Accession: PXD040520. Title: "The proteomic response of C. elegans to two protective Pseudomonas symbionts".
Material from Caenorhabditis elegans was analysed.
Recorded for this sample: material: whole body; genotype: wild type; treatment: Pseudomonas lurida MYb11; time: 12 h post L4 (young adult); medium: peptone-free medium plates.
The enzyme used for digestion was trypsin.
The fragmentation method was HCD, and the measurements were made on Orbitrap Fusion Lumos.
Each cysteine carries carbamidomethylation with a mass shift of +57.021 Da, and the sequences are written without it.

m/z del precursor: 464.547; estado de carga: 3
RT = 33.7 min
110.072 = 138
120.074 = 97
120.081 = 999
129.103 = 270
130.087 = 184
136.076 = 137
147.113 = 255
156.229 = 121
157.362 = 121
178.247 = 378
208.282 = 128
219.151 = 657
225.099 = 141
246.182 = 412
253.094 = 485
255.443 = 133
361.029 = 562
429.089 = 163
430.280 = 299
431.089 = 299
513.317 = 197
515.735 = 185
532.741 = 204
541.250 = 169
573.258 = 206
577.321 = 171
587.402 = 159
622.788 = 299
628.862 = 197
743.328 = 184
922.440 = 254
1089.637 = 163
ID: FVDHQNM[Oxidation]EEVK, 0.99
Modified residues: oxidation on M7
Molecular formula: C59H90N16O21S
Calculated mass: 1390.6187 Da
From protein: Dehydrogenase/reductase SDR family member 1 (dhs-9, Q9N538)
Observed mass: 1390.619 Da
Residues the ladder does not order: H4-E9
Peak identities: 147.113 [y1+]; 246.182 [y2+]; 515.735 [y8++]; 573.258 [y9++]; 622.788 [y10++]; 129.103 [y1-H2O+]; 130.087 [y1-NH3+]; 541.250 [y9-CH4SO++]; 219.151 [a2+]; 110.072 [Imm-H]; 120.081 [Imm-F]